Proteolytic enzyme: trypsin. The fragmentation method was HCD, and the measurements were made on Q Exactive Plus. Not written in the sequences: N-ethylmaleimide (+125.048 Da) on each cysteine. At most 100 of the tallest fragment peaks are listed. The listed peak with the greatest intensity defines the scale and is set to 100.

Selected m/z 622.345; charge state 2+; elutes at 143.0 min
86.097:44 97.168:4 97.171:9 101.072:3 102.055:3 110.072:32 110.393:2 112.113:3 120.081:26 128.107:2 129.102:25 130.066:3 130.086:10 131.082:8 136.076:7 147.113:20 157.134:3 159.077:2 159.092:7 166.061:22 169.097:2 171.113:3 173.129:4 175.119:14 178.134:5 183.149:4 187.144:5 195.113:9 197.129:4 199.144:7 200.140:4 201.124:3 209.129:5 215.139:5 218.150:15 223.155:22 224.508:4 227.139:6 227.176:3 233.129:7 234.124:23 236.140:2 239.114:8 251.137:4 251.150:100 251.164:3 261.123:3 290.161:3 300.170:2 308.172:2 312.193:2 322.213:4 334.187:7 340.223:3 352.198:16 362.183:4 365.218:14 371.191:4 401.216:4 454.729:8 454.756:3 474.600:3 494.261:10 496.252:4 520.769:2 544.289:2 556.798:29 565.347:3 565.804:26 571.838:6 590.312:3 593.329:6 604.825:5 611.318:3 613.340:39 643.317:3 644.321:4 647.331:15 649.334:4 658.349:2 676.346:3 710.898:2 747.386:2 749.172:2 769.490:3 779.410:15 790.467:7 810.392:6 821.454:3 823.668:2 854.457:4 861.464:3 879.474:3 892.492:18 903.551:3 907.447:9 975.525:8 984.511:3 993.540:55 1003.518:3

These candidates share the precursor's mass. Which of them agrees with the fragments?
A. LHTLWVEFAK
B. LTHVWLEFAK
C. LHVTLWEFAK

A; LHTLWVEFAK. Looking at matched b and y ions, we get 12 for A, 9 for B and 8 for C.

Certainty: firm, 99%
Ions assigned:
251.150  b2
993.540  y8
86.097  imm. L/I
613.340  parent-H2O^2
110.072  imm. H
556.798  y9-H2O^2
565.804  y9^2
120.081  imm. F
129.102  y1-H2O
223.155  a2
147.113  y1
892.492  y7
352.198  b3
218.150  y2
779.410  y6
365.218  y3
130.086  y1-NH3
494.261  y4
239.114  internal HT
975.525  y8-H2O
334.187  b3-H2O
159.092  imm. W
593.329  y5
187.144  internal TL-CO
215.139  internal TL
200.140  y2-H2O
401.216  internal TLW
197.129  internal TL-H2O
861.464  b7-H2O
201.124  y2-NH3
102.055  imm. E
879.474  b7
300.170  internal LW